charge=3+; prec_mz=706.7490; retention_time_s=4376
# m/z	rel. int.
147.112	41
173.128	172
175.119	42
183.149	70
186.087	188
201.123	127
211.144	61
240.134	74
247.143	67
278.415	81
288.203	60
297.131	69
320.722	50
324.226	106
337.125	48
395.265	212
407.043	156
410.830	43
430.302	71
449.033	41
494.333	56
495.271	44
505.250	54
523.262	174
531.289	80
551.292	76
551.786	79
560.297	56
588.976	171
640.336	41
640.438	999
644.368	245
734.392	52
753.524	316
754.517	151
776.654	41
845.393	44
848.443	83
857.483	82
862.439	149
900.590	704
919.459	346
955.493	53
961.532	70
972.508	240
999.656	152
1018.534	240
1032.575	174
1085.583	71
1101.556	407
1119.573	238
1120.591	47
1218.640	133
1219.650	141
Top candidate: ANVTHPELGVTVFLPILAVK 0.99
Elemental formula: C100H164N24O26 | Calculated monoisotopic mass: 2117.2249 Da | Error: +0.1 ppm | Matched intensity: 69% | Bond coverage: 11 of 19 | Observed mass: 2117.225 Da | Order not fixed by the main ion series: A1-N2, V3-H5, P6-L8, P15-I16, L17-V19
Assigned peaks:
147.112 → y1
173.128 → internal VT-CO
183.149 → internal LP-CO
186.087 → b2
201.123 → internal VT
211.144 → internal LP
247.143 → internal VF
320.722 → y6^2
324.226 → internal LPI
395.265 → internal PILA
430.302 → y4
494.333 → internal PILAV
505.250 → b5-H2O
523.262 → b5
551.292 → b11-H2O^2
560.297 → b11^2
640.438 → y6
753.524 → y7
862.439 → b8
900.590 → y8
919.459 → b9
999.656 → y9
1018.534 → b10
1101.556 → b11-H2O
1119.573 → b11
1218.640 → b12
1219.650 → b12 M+1

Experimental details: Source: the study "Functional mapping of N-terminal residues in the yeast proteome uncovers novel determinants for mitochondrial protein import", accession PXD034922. The sample is from Saccharomyces cerevisiae. Conditions of this sample: strain: BY4741; material: cells; genotype: ARD1-protein A tagged; treatment: bait Ard1p (NatA); extract: IgG affinity purification of translating ribosomes (sel-TRAP). Digestion of the proteins employed trypsin. Run on Q Exactive, fragmented with HCD.